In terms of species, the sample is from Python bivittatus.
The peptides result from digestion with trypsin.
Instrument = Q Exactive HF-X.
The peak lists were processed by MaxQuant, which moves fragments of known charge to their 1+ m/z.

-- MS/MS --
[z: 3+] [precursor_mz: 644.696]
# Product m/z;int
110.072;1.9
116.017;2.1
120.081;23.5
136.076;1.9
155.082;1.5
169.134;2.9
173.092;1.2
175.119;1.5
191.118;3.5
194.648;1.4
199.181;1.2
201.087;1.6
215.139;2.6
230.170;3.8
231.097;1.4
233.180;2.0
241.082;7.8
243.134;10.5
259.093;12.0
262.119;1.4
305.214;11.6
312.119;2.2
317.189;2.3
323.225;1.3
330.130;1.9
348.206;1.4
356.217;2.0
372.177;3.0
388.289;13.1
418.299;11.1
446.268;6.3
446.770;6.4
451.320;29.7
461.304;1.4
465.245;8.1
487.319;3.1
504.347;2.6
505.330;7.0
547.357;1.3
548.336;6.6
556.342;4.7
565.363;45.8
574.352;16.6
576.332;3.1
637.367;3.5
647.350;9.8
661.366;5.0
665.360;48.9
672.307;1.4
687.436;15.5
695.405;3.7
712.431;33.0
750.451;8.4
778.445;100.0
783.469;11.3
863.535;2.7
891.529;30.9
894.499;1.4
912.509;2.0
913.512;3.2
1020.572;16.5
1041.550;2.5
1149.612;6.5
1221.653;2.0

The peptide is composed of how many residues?
It contains 11 residues.

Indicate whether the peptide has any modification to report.
Yep: a TMTpro tag on the N-terminus, carbamidomethylation on C3 and a TMTpro tag on K11.

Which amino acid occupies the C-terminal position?
Lysine, written K.

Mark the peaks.
120.08 immonium F; 173.09 internal EA-28; 201.09 internal EA; 215.14 internal LE-28; 231.10 internal EE-28; 241.08 internal EE-18; 243.13 internal LE; 259.09 internal EE; 262.12 internal FN; 305.21 cleaved tag; 312.12 internal EEA-18; 330.13 internal EEA; 348.21 y3-17^2+; 356.22 internal LLE; 372.18 internal LEE; 418.30 b1; 451.32 y1; 487.32 b2-18; 505.33 b2; 548.34 y2-17; 565.36 y2; 637.37 a3; 647.35 b3-18; 665.36 b3; 695.41 y3-17; 712.43 y3; 750.45 a4; 778.45 b4; 783.47 y4; 863.54 a5; 891.53 b5; 894.50 y5-18; 912.51 y5; 1020.57 b6; 1041.55 y6; 1149.61 b7

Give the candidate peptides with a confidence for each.
[TMTpro]-LSC[Carbamidomethyl]LLEEAFNK[TMTpro]
Match confidence: 0.99